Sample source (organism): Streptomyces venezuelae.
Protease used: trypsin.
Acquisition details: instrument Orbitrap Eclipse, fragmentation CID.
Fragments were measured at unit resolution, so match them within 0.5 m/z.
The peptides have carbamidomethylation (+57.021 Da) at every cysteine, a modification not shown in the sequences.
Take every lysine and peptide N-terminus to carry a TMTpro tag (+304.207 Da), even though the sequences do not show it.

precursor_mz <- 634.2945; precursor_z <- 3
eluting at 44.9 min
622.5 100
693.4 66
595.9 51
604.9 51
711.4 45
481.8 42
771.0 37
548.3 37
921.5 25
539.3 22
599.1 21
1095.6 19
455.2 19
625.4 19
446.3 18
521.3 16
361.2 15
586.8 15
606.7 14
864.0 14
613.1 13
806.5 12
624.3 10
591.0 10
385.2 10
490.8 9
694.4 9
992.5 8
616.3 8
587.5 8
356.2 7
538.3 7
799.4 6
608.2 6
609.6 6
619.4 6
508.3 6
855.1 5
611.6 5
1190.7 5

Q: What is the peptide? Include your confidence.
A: GM[+15.9949]DSPTADIANM[+15.9949]GER
Confidence: secure, 99%

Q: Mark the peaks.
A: 356.2 [b4++]; 361.2 [y3]; 481.8 [b7-H2O++]; 490.8 [b7++]; 508.3 [y4]; 538.3 [y10-H2O++]; 548.3 [b8++]; 595.9 [y11++]; 604.9 [b9++]; 622.5 [y5]; 624.3 [b3]; 693.4 [y6]; 694.4 [y6 iso1]; 711.4 [b4]; 799.4 [b13++]; 806.5 [y7]; 855.1 [b14-H2O++]; 864.0 [b14++]; 921.5 [y8]; 992.5 [y9]; 1095.6 [b8]

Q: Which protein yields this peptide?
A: Probable cytosol aminopeptidase (pepA, A0A5P2BC10), residues 436 to 450.

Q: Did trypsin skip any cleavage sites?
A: It has none.